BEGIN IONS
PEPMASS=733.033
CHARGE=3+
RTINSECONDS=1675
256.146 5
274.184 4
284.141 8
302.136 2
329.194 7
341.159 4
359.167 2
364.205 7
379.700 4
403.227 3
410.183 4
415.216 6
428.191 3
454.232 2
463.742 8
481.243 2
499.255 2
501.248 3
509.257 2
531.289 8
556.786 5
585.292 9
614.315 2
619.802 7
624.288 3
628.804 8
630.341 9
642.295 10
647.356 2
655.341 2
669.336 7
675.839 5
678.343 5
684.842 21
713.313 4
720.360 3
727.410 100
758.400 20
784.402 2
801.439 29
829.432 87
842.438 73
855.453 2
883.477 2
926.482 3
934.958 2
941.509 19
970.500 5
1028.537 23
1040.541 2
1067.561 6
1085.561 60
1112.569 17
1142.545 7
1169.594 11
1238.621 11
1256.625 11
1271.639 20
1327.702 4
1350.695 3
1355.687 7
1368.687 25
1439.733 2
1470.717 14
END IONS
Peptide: unknown
Neutral mass: 2196.077 Da

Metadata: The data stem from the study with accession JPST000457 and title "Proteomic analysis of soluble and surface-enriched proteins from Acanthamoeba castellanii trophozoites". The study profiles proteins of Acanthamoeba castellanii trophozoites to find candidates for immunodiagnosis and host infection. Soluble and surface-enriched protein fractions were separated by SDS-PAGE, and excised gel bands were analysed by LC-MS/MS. Sample details: organism: Acanthamoeba castellanii; material: trophozoite cells; method: SDS-PAGE gel bands, nanoESI LC-MS/MS. Protease for the digest: trypsin.